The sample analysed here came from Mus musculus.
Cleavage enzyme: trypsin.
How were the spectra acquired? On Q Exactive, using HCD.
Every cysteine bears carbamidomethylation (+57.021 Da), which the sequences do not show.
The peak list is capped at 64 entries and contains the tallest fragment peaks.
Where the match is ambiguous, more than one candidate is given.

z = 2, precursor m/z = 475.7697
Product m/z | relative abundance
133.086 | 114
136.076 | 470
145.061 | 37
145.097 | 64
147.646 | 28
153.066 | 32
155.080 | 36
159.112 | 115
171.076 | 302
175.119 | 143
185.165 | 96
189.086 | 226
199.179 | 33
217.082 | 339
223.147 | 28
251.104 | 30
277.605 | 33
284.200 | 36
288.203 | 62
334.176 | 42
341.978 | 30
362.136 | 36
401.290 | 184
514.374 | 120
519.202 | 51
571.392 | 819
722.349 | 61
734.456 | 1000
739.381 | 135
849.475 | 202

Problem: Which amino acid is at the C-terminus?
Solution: R (arginine).

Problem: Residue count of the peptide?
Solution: 8 residues in total.

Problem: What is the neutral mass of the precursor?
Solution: 949.525 Da, from (m/z − 1.00728) × 2.

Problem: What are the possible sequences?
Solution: TDYGLLIR (prob. 0.99)

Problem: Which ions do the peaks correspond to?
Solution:
- y6, 734.456
- y5, 571.392
- immonium Y, 136.076
- b2, 217.082
- a2, 189.086
- y7, 849.475
- y3, 401.290
- y1, 175.119
- y4, 514.374
- y2, 288.203
- internal-YGL, 334.176
- b3-H2O, 362.136

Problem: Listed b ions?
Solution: b2.

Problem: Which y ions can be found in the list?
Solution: y1, y2, y3, y4, y5, y6 and y7.

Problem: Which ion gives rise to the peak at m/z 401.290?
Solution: Ion y3 is the peak at m/z 401.290: the last 3 residues (LIR), charge 1+.